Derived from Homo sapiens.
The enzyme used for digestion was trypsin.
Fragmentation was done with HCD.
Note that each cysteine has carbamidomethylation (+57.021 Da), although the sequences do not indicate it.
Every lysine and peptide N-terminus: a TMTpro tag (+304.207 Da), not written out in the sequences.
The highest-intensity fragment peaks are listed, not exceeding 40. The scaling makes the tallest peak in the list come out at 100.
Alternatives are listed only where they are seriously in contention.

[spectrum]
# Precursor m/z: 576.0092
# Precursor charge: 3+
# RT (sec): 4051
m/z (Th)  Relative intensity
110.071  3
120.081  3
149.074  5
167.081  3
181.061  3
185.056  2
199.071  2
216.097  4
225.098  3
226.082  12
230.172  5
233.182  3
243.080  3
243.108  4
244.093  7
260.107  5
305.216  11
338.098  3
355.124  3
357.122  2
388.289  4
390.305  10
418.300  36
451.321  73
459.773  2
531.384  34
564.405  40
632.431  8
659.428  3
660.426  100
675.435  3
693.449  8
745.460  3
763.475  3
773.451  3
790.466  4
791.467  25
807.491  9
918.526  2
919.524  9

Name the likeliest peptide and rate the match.
ILEMQNELK
Confidence in the match: 0.99

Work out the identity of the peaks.
451.321 is y1, 564.405 is y2, 693.449 is y3, 807.491 is y4, 418.300 is b1, 531.384 is b2, 660.426 is b3, 791.467 is b4, 919.524 is b5, 675.435 is y3-H2O, 790.466 is y4-NH3, 918.526 is y5-NH3, 773.451 is b4-H2O, 390.305 is a1, 632.431 is a3, 763.475 is a4, 216.097 is internal-NE-CO, 226.082 is internal-NE-H2O, 243.108 is internal-QN, 244.093 is internal-NE, 260.107 is internal-MQ, 305.216 is whole tag

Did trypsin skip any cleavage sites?
No missed cleavages.

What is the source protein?
Protein bicaudal D homolog 1 (BICD1, Q96G01), residues 109 to 117.

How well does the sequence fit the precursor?
Calculated m/z 576.0070 implies an error of +3.8 ppm.

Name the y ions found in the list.
y1, y2, y3 and y4.